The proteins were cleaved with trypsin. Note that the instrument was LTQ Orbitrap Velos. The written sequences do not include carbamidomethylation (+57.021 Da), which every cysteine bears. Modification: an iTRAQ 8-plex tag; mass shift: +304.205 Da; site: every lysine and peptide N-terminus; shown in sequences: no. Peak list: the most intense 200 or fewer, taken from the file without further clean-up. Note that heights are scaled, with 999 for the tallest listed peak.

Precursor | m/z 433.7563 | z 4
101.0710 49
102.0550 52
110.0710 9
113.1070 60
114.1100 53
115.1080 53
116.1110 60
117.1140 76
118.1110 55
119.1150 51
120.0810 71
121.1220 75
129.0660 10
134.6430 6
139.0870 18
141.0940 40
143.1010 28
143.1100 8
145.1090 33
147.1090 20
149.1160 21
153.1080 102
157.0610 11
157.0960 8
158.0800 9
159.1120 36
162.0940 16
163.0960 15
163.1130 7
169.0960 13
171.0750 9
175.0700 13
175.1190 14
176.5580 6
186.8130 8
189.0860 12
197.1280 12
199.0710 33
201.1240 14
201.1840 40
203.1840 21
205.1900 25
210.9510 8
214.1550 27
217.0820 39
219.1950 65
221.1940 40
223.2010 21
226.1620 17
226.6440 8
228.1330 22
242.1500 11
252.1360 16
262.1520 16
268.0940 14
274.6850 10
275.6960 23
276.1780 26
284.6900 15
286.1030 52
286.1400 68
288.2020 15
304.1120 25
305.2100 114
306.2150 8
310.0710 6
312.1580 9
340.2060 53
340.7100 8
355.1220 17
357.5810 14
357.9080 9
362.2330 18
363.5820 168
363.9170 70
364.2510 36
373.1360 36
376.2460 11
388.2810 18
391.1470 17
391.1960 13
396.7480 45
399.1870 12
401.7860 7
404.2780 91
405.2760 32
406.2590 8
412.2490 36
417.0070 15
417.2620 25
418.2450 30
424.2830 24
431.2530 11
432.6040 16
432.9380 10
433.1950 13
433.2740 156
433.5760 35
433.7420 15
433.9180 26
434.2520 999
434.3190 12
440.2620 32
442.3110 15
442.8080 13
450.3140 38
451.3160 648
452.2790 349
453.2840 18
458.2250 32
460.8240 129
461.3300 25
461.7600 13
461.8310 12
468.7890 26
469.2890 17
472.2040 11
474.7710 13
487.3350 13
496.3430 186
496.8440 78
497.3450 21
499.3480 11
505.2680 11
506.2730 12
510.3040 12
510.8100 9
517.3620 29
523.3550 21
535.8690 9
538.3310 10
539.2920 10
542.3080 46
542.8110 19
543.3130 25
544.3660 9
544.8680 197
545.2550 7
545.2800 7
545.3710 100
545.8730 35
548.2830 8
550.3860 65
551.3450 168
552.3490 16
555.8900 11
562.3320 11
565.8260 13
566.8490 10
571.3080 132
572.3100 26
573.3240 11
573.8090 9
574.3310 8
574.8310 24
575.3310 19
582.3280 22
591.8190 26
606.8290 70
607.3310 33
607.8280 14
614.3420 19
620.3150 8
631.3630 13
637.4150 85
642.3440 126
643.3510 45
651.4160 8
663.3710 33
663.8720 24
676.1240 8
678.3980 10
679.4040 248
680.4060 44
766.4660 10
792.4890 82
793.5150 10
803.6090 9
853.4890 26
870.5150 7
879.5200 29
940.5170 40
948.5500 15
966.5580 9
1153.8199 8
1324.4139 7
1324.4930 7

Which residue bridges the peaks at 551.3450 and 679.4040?
For a gap of 128.0590, the match is glutamine (Q), with residue mass 128.0586.

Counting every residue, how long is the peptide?
A total of 10 residues.

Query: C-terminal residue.
It is lysine (K).

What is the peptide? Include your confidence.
{"FVQISSESVK": 0.99}

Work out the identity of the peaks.
451.3160 y1, 226.1620 y1^2+, 550.3860 y2, 275.6960 y2^2+, 637.4150 y3, 853.4890 y5, 940.5170 y6, 452.2790 b1, 551.3450 b2, 679.4040 b3, 792.4890 b4, 879.5200 b5, 966.5580 b6, 418.2450 y5-H2O^2+, 461.7600 y6-H2O^2+, 582.3280 y8-H2O^2+, 948.5500 b6-H2O, 424.2830 a1, 523.3550 a2, 651.4160 a3, 286.1030 int SSE-H2O, 304.1120 int SSE, 391.1470 int SSES, 101.0710 Q immonium, 102.0550 E immonium, 305.2100 tag ion, 113.1070 reporter ion, 114.1100 reporter ion, 115.1080 reporter ion, 116.1110 reporter ion, 117.1140 reporter ion, 118.1110 reporter ion, 119.1150 reporter ion, 121.1220 reporter ion, 306.2150 tag ion isotope, 453.2840 b1 isotope, 552.3490 b2 isotope, 680.4060 b3 isotope

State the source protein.
Heat shock protein 90 (PTTT1_LOCUS36965, A0A8J9SS28), residues 559 to 568.

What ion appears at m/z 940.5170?
m/z 940.5170: y6, the last 6 residues (SSESVK), charge 1+.